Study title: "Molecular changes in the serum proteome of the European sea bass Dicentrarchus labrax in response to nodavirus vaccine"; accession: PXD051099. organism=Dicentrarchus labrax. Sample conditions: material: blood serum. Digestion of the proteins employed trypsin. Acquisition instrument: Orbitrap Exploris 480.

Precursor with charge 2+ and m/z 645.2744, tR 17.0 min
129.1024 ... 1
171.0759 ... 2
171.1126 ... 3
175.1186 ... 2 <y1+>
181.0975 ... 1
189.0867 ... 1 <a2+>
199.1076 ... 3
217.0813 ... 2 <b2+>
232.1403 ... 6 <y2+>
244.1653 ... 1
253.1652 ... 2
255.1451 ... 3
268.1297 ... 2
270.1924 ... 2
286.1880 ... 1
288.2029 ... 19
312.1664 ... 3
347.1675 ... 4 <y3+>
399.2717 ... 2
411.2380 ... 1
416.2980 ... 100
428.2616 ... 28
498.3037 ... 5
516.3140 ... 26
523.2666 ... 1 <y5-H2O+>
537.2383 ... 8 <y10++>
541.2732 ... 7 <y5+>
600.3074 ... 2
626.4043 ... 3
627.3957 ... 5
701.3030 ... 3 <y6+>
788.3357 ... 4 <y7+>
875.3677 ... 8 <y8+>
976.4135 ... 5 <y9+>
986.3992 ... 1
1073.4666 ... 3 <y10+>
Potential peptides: {"TDPTSSC(+57.02)PPDGR": "high, 99%"}
Modifications: carbamidomethylation on C7
Molecular formula: C50H80N16O22S
Theoretical neutral mass: 1288.5354 Da
Matched intensity: 20%
Bonds covered: 9 of 11
Species: Dicentrarchus labrax